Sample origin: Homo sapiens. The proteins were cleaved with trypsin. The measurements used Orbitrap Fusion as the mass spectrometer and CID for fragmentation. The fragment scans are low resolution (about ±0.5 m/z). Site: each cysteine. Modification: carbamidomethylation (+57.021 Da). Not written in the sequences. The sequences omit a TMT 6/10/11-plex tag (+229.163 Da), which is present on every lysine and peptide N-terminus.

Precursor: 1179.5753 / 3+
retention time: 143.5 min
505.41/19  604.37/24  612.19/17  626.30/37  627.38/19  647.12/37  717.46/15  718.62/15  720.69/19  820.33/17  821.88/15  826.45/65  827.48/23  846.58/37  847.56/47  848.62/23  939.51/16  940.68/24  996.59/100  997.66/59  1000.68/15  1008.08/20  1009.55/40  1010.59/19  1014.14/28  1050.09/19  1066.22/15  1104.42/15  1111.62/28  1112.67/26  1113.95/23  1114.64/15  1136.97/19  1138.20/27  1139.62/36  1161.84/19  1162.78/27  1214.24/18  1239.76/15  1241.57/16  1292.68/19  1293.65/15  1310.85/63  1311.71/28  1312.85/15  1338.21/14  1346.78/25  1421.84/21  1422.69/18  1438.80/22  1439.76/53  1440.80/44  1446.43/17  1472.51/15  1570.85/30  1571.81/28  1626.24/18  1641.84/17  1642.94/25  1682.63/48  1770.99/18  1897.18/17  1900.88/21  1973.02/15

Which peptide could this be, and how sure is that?
- GFAVLEYETAEMAEEAQQQADGLSLGGSHLR, 0.99

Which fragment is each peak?
b(3) 505.41
b(4) 604.37
y(6) 626.30
y(6) 13C 627.38
b(5) 717.46
y(8) 826.45
y(8) 13C 827.48
b(6) 846.58
y(9) 939.51
y(10) 996.59
y(10) 13C 997.66
b(7) 1009.55
b(7) 13C 1010.59
y(11) 1111.62
y(21)++ or b(18)++ 1113.95
b(9) 1239.76
b(10)-H2O or y(13)-H2O 1292.68
y(13) or b(10) 1310.85
b(11)-H2O or y(14)-NH3 1421.84
y(14) 1438.80
b(11) 1439.76
b(11) 13C 1440.80
b(12) 1570.85
b(12) 13C 1571.81
y(30)++ 1626.24
b(13) 1641.84
b(14) 1770.99

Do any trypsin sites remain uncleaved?
Count: 0.

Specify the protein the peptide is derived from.
Ribonucleoprotein PTB-binding 1 (RAVER1, Q8IY67), residues 263 to 293.